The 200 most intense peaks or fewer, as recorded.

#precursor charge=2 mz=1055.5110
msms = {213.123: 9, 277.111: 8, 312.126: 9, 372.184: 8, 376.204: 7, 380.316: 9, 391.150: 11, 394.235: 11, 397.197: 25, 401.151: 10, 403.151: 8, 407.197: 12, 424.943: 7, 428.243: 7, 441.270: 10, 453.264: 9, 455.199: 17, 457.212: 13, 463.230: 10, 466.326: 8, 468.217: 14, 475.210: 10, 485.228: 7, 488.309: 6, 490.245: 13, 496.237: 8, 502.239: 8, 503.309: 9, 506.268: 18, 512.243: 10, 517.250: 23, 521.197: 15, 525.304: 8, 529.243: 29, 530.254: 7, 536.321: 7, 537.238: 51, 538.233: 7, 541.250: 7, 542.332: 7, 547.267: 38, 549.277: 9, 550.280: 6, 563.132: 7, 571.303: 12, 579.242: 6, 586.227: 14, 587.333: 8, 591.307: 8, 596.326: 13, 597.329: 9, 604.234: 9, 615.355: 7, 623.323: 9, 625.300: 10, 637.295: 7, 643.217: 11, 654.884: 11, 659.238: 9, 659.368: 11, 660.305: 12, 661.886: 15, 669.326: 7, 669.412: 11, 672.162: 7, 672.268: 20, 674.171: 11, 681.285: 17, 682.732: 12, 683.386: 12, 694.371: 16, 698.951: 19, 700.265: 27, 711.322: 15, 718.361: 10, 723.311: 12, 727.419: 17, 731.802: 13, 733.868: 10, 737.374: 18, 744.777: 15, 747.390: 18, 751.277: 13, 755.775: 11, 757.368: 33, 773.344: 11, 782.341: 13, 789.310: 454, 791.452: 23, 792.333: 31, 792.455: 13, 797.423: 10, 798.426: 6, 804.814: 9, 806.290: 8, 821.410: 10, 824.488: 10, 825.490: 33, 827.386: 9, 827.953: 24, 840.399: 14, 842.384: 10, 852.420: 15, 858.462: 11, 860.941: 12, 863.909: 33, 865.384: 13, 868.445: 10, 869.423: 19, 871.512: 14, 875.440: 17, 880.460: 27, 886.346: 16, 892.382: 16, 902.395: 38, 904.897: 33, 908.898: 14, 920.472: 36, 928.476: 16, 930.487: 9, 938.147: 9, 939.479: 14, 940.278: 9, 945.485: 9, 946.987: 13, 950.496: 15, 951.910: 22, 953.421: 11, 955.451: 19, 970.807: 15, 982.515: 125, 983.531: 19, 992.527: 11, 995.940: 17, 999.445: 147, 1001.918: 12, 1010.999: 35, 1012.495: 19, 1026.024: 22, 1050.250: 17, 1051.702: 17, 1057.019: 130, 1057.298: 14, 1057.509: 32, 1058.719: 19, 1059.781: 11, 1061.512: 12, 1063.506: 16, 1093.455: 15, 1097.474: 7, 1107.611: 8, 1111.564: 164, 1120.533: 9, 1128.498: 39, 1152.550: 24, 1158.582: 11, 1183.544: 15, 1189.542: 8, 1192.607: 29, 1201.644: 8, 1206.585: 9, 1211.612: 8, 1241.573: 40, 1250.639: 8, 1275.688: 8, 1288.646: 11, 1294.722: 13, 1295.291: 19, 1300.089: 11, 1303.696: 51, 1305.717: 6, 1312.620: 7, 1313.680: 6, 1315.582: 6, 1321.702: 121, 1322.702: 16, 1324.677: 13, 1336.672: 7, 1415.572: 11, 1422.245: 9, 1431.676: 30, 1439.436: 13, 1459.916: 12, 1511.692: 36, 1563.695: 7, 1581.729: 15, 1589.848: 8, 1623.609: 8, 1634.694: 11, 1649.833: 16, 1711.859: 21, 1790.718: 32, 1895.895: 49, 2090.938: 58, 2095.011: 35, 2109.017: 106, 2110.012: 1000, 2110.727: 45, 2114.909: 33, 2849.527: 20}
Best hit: TNGKEPELLEPIP(+15.99)YEFM(+15.99)A (0.35)
Measured neutral mass: 2109.007 Da
Fragment annotation: 512.24 b5-H2O, 530.25 b5, 700.27 int P(+15.99)YEFM(+15.99), 789.31 y6, 852.42 b8-NH3, 869.42 b8, 902.40 y7, 928.48 b16-H2O^2, 982.52 b9, 999.45 y8, 1011.00 b17^2, 1111.56 b10, 1128.50 y9, 1241.57 y10, 1303.70 b12-H2O, 1321.70 b12, 1322.70 b12 isotope, 1336.67 y11-H2O, 2110.01 parent

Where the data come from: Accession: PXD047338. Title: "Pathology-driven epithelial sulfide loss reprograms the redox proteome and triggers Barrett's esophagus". The sample under study is from Homo sapiens. Biopsies lysed in HEN buffer with NBF-Cl; persulfidated proteins enriched (dimedone-based switch) or total proteome after methanol/chloroform precipitation; trypsin digestion, HLB desalting; nanoLC C18 gradient, timsTOF Pro 2 PASEF DDA; PEAKS Online. Digest: trypsin. The measurements were made on timsTOF Pro 2.